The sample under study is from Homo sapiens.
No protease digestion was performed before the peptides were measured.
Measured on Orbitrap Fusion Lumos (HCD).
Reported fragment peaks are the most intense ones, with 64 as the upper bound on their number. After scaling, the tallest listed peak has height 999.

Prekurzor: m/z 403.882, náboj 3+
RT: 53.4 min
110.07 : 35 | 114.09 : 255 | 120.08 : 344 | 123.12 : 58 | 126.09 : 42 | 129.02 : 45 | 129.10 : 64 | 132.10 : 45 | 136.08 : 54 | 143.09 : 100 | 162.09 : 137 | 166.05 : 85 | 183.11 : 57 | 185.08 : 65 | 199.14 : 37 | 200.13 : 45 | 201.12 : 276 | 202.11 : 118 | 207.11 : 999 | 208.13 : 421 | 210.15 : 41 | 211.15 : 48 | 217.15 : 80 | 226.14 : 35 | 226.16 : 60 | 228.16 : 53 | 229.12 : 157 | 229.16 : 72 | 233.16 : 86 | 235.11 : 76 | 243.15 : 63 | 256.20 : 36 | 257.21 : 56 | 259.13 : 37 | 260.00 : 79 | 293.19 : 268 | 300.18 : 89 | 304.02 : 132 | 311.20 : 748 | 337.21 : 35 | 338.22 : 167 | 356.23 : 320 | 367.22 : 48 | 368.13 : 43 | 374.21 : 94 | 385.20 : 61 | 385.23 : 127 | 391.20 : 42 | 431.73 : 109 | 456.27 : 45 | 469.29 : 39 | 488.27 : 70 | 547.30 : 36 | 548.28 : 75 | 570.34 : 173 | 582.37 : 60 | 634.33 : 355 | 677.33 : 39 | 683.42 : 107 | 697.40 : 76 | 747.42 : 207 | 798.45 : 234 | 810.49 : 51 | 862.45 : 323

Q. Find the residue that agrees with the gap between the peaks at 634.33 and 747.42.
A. gap=113.09; residue=leucine or isoleucine (L/I); residue mass=113.08

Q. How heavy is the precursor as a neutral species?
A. The m/z less the proton mass (1.00728), all multiplied by 3, is 1208.624 Da.

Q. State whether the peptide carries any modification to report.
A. Yes - oxidation on M10.

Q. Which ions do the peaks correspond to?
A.
  120.08 Imm-F
  166.05 y1
  207.11 a2
  235.11 b2
  374.21 y6++
  391.20 y3
  431.73 y7++
  456.27 y8-CH4SO++
  469.29 int(SRPK)
  488.27 y8++
  547.30 y4
  570.34 y5-CH4SO
  634.33 y5
  683.42 y6-CH4SO
  747.42 y6
  798.45 y7-CH4SO
  862.45 y7

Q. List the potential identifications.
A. SFLDISRPKM[Oxidation]
ID confidence: 99%

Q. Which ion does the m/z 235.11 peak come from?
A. It is b2 at m/z 235.11: the first 2 residues (SF), charge 1+.

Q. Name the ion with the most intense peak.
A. m/z 207.11 represents a2, namely the first 2 residues (SF), charge 1+, minus CO.

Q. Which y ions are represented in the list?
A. y1, y3, y4, y5, y6, y7 and y8.